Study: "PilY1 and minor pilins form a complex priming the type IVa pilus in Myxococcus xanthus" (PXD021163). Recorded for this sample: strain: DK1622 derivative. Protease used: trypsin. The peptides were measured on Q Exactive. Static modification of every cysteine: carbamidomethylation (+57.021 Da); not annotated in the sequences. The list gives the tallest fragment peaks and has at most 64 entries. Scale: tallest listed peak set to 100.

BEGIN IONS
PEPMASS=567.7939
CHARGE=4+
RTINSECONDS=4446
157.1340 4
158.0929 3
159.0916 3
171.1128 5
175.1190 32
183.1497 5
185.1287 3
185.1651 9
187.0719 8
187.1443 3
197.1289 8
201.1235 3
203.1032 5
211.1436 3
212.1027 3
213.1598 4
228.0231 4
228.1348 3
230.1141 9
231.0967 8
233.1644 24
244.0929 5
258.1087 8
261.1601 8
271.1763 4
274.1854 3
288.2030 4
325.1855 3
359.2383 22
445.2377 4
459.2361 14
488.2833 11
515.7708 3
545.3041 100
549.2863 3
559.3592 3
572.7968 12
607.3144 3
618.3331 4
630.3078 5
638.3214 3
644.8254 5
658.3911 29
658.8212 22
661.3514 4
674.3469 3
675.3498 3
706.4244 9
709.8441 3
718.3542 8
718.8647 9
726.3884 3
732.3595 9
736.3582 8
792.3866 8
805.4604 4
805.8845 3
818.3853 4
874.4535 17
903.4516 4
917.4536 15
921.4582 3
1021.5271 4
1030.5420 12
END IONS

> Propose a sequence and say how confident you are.
GATLSHHNVLNN(deam)GFFIGEALR (confidence 95%)

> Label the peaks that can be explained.
545.3041 [y5] | 175.1190 [y1] | 658.3911 [y6] | 233.1644 [internal FI-CO] | 658.8212 [b13++] | 359.2383 [y3] | 917.4536 [b9] | 459.2361 [b9++] | 1030.5420 [b10] | 572.7968 [b11++] | 488.2833 [y4] | 732.3595 [b14++] | 230.1141 [b3] | 185.1651 [internal VL-CO] | 187.0719 [internal GE] | 261.1601 [internal FI] | 258.1087 [internal GEA] | 630.3078 [b12++] | 171.1128 [internal IG] | 157.1340 [internal AL-CO] | 213.1598 [internal VL] | 288.2030 [y2] | 805.4604 [y7] | 271.1763 [y2-NH3] | 818.3853 [b8] | 549.2863 [b6-H2O] | 185.1287 [internal AL] | 515.7708 [b10++] | 805.8845 [b15++] | 325.1855 [b4-H2O] | 228.1348 [internal LN] | 201.1235 [internal LS] | 158.0929 [y1-NH3] | 212.1027 [b3-H2O]

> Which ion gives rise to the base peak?
Assignment for m/z 545.3041: y5, i.e. the last 5 residues (GEALR), charge 1+.

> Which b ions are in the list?
b3, b8, b9, b10, b11, b12, b13, b14 and b15.

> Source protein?
AMP-binding enzyme (MXAN_1573, Q1DBZ8), residues 204 to 224.

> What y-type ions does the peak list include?
y1, y2, y3, y4, y5, y6 and y7.